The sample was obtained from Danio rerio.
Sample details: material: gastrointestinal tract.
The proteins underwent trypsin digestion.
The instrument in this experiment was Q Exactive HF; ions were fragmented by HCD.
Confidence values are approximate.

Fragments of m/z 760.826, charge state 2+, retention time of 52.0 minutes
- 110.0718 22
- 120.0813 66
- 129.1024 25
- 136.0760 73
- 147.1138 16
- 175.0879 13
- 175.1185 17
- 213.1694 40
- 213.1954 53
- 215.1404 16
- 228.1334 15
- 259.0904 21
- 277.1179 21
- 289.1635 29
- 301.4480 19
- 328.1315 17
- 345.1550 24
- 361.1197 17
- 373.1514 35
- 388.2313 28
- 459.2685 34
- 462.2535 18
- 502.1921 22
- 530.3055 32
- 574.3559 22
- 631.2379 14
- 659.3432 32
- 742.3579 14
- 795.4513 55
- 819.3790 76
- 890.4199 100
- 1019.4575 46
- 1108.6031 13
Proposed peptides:
1) [Gln->pyro-Glu]-QNFEEAC[Carbamidomethyl]EAAVNR	99%
Mods: cyclisation to pyroglutamate on the N-terminus and carbamidomethylation on C7 | Formula: C62H93N19O24S | Theoretical neutral mass: 1519.6362 Da | Share of listed intensity explained: 57% | Bond coverage: 10 of 12 | Protein: Ferritin (fth1a, Q9DDT0) | Organism: Danio rerio
Annotated peaks:
mz,ion
890.4199,y8
819.3790,y7
120.0813,imm(F)
1019.4575,y9
373.1514,b3
459.2685,y4
659.3432,y6
530.3055,y5
289.1635,y2
388.2313,y3
345.1550,a3
502.1921,b4
277.1179,FE internal
361.1197,EAC[Carbamidomethyl] internal
175.1185,y1
631.2379,b5